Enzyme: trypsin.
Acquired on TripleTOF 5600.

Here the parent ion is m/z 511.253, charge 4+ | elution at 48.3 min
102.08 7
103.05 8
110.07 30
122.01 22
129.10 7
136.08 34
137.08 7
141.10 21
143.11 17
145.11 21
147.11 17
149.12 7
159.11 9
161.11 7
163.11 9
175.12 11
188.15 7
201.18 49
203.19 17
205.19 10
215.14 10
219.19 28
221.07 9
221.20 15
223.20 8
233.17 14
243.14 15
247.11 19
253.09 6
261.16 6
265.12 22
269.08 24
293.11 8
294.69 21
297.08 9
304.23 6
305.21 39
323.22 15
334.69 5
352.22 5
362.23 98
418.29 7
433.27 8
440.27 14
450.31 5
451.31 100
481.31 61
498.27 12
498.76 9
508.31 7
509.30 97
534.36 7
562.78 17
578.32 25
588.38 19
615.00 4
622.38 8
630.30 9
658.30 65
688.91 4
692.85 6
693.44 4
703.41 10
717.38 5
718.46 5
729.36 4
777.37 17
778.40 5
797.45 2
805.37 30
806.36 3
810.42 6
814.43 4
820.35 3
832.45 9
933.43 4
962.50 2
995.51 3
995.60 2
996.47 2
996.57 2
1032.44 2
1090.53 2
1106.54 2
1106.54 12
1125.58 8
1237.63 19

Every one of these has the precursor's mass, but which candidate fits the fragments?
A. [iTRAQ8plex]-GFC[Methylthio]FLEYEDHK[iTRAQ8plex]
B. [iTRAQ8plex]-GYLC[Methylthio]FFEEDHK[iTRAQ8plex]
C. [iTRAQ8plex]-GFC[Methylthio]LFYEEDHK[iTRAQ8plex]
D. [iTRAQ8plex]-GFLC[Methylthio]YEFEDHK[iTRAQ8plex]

Answer: A ([iTRAQ8plex]-GFC[Methylthio]FLEYEDHK[iTRAQ8plex]). Count of matched b and y ions: 14 for A, 6 for B, 10 for C and 8 for D.

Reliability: high, 99%
Marked peaks:
110.07  Imm-H
136.08  Imm-Y
137.08  Imm-Y iso1
253.09  int. DH
261.16  int. FL
265.12  int. EY-CO
293.11  int. EY
294.69  y2^2+
305.21  whole tag
362.23  b1
451.31  y1
481.31  a2
498.27  y5^2+
509.30  b2
562.78  y6^2+
588.38  y2
630.30  a3
658.30  b3
692.85  y8^2+
703.41  y3
777.37  a4
805.37  b4
814.43  y4-H2O
832.45  y4
995.51  y5
1106.54  y6-H2O
1237.63  y7